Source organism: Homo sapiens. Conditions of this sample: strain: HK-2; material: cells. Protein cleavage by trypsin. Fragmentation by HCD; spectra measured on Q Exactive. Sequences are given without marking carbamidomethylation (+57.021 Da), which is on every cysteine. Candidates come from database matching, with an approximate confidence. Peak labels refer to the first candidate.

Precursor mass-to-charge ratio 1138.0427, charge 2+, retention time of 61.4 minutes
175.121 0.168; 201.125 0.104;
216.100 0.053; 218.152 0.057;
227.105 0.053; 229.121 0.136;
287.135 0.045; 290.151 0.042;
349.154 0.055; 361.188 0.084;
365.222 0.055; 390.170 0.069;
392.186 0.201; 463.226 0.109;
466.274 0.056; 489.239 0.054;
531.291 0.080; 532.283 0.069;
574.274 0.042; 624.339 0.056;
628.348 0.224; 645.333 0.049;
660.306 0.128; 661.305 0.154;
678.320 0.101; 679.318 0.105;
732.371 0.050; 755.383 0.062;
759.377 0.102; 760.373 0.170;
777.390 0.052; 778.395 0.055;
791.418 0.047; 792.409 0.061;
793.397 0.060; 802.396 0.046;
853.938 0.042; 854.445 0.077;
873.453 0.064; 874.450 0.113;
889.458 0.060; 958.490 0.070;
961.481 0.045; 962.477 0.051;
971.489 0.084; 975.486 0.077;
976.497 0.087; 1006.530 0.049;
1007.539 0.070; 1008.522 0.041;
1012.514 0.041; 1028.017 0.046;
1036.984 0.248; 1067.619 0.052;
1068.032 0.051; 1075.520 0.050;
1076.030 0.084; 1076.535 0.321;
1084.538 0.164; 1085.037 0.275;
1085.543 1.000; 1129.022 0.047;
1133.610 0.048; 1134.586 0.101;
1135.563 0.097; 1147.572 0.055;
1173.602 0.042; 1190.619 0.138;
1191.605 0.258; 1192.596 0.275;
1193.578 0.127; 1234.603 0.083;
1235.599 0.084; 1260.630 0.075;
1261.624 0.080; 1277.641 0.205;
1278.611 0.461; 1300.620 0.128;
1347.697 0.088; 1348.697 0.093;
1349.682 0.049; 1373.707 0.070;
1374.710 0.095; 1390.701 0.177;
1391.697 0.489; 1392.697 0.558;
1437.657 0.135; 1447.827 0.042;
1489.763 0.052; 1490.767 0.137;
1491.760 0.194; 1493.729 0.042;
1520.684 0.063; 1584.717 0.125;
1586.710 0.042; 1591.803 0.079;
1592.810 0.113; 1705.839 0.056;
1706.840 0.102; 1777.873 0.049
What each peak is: 218.152 (y2 +AK) | 365.222 (y3 +F) | 466.274 (y4 +T) | 624.339 (y6 +SA) | 755.383 (y7 +M) | 854.445 (y8 +V) | 1012.514 (y10 +SA) | 1300.620 (y12 +CQ) | 1437.657 (y13 +H) | 1584.717 (y14 +F) | 1036.984 (y18^2) | 1520.684 (b13) | 201.125 (y2-NH3) | 1129.022 (precursor-H2O^2)
Peptide: TTPEYVFHCQSAVMSATFAK (90%)
Modifications: only the fixed ones
Molecular formula: C101H151N25O31S2
Theoretical neutral mass: 2274.0449 Da
Intensity explained: 11%
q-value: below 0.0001
Protein: Cytoplasmic dynein 1 intermediate chain 2 (DYNC1I2, Q13409)
Location: 323-342
Taxon: Homo sapiens